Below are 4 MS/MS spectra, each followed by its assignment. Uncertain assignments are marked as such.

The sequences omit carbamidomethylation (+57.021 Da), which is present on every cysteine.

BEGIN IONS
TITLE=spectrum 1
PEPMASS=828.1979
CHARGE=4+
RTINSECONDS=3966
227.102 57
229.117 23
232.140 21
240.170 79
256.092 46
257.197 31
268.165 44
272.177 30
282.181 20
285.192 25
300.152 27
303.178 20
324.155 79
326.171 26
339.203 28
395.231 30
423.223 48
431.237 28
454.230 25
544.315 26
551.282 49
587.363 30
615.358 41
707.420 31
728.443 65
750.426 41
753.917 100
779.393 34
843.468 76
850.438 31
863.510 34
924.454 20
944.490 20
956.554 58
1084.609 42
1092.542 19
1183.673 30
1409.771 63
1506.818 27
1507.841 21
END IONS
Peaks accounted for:
- 753.917: y13²⁺
- 324.155: internal PPE
- 843.468: y7
- 728.443: y6
- 1409.771: y12
- 956.554: y8
- 227.102: internal PE
- 551.282: internal PPEVQ
- 423.223: internal PPEV
- 268.165: b2-NH3
- 1084.609: y9
- 615.358: y5
- 257.197: a2
- 1183.673: y10
- 339.203: b3-NH3
- 431.237: y3
- 300.152: internal DIA
- 1506.818: y13
- 326.171: internal PEV
- 544.315: y4
- 454.230: internal PEVQ
- 285.192: b2
- 229.117: internal VE
- 303.178: y2
- 282.181: internal PAL
Proposed peptides: {"K[+43.0058]LAGDPNLHFVESPALAPPEVQIDIALQQR": "30%", "something unlisted": "70%"}

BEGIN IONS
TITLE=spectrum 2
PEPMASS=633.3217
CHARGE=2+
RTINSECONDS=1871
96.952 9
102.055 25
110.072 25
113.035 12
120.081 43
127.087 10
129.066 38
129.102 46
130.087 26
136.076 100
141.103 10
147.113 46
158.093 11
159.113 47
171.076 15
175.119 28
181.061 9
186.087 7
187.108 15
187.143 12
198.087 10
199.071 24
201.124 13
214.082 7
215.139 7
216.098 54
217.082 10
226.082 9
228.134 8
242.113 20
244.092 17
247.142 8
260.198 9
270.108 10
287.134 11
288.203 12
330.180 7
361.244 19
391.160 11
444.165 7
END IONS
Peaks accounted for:
- 216.098: b2
- 129.102: y1-H2O
- 147.113: y1
- 120.081: imm. F
- 130.087: y1-NH3
- 102.055: imm. E
- 199.071: b2-NH3
- 361.244: y3
- 287.134: b3
- 391.160: internal NEF
- 198.087: b2-H2O
- 270.108: b3-NH3
- 260.198: y2
Proposed peptides: {"TNAENEFVTIK": "75%", "something unlisted": "25%"}

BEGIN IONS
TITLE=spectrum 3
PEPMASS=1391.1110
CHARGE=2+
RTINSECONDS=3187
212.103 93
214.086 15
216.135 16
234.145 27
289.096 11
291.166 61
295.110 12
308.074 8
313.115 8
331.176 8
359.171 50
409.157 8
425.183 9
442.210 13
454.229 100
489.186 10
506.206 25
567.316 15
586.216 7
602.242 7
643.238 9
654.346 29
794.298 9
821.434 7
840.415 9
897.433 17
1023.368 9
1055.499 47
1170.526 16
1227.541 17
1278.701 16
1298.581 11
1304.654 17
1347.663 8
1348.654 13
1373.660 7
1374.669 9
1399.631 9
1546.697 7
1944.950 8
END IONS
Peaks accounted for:
- 454.229: y4
- 212.103: internal PN
- 291.166: y3
- 359.171: internal PNF
- 1055.499: y11
- 654.346: y6
- 234.145: y2
- 506.206: internal PNFM[+15.9949]
- 897.433: y9
- 1227.541: y13
- 1170.526: y12
- 216.135: y2-H2O
- 567.316: y5
- 295.110: internal FM[+15.9949]
- 289.096: internal CQ
- 1298.581: y14
- 1399.631: y15
- 794.298: internal PNFM[+15.9949]CQ
- 840.415: y8
- 308.074: internal M[+15.9949]C
- 1546.697: y16
Proposed peptides: {"VIPNFM[+15.9949]CQGGDFTAGN[+0.9840]GTGGESIYGSK": "95%"}
Precursor error: +0.6 ppm; Cleavages seen: 13 of 26

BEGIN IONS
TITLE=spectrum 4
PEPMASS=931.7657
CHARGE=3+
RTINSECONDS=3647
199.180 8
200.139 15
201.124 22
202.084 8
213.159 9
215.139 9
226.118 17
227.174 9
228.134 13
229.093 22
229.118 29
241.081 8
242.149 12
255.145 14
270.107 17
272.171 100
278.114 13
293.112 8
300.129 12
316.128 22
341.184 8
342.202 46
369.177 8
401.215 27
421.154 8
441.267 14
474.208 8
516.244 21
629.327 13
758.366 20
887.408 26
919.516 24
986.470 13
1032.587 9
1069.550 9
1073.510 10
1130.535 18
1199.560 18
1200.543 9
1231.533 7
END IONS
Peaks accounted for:
- 272.171: y2
- 342.202: b3
- 229.118: b2
- 401.215: y3
- 887.408: y7
- 229.093: internal NN
- 201.124: a2
- 516.244: y4
- 758.366: y6
- 255.145: y2-NH3
- 441.267: internal DILV
- 629.327: y5
- 986.470: y8
- 300.129: internal NNA
- 1073.510: y9
- 213.159: internal LV
- 227.174: internal IL
- 199.180: internal IL-CO
- 293.112: internal YE
Proposed peptides: {"IDILVNNAAEQYECSSVEEIDEPR": "90%"}
Precursor error: -2.1 ppm; Cleavages seen: 10 of 23

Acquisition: enzyme=trypsin. The method of fragmentation was HCD.